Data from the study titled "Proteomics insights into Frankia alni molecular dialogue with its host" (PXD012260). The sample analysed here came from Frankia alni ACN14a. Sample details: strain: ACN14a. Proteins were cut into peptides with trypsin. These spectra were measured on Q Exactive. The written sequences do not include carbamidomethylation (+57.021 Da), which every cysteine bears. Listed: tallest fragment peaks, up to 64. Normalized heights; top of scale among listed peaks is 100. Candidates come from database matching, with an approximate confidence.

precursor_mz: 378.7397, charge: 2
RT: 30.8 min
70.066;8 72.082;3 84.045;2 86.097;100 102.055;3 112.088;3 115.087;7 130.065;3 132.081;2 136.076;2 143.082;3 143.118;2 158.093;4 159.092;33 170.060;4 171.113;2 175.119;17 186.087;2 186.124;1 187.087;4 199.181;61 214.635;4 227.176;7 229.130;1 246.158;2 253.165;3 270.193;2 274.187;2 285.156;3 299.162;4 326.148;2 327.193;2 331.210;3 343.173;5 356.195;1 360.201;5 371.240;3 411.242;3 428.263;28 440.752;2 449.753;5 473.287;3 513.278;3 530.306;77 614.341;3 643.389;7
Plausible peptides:
1) LIGINAR	very high, 99%
Mods: none | Precursor mass error: -0.7 ppm | Matched intensity: 69% | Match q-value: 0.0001 | Taxon: Frankia alni
Interpreted peaks:
mz,ion
175.12,y_1
246.16,y_2
360.20,y_3
473.29,y_4
530.31,y_5
643.39,y_6
227.18,b_2
158.09,y_1-NH3
229.13,y_2-NH3
343.17,y_3-NH3
513.28,y_5-NH3
199.18,a_2
143.12,int. IG-CO
171.11,int. IG
186.09,int. NA
285.16,int. GIN
356.20,int. GINA
86.10,immonium L/I
112.09,immonium R-NH3